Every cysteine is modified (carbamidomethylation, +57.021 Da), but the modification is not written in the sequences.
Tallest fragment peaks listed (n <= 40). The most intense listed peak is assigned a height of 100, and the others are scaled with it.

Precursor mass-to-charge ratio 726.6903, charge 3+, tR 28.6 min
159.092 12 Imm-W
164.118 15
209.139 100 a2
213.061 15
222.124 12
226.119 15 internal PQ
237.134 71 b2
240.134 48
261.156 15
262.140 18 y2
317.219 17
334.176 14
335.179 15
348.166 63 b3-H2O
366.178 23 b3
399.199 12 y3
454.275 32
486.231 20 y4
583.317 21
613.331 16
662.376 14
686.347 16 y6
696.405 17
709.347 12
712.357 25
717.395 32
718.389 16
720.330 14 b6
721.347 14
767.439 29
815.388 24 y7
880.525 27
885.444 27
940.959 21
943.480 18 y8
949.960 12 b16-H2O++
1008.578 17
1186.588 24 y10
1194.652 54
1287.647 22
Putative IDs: {"HVEPQEK[Carbamyl]TGWKESISHDK": 0.90}
Mods: carbamylation on K7; Elemental formula: C94H144N28O32; Precursor mass error: -0.5 ppm; Intensity explained: 45%; Bond coverage: 10 of 17; Observed mass: 2177.049 Da; Order not fixed by the main ion series: H1-V2, P4-E6, K7-T8, G9-W10, S13-I14, D17-K18

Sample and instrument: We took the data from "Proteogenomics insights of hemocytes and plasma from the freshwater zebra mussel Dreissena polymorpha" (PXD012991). Organism: Dreissena polymorpha. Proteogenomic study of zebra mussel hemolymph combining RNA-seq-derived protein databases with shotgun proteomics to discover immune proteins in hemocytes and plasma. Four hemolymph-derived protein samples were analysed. Proteins run briefly into SDS-PAGE, excised as a single band, trypsin digested; peptides analysed by LC-MS/MS on a Q Exactive HF. Protease for the digest: trypsin.